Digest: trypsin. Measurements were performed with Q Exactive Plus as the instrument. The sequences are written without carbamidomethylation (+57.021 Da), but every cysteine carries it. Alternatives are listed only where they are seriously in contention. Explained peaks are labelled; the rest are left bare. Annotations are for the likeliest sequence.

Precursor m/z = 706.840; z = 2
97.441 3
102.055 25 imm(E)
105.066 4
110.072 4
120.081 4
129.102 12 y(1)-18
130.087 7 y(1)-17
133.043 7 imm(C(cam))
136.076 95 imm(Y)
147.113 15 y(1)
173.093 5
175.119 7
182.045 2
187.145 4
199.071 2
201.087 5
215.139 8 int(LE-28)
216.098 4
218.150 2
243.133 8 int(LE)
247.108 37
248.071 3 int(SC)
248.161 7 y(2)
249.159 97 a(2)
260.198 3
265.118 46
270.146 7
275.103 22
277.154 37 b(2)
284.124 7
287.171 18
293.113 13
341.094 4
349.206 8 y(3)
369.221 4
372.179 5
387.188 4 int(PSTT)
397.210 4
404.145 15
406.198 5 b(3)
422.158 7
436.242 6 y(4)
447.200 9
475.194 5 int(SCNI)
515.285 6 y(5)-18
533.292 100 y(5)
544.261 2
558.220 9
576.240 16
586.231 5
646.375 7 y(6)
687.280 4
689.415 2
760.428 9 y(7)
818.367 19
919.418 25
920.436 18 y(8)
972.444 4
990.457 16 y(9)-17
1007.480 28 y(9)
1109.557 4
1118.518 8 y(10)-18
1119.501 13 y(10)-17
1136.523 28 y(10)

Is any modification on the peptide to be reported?
None to report.

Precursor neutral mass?
The neutral mass is 1411.665 Da, from (m/z − 1.00728) × 2.

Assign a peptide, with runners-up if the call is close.
YLESCNIPSTTK
Chance of being right: 0.99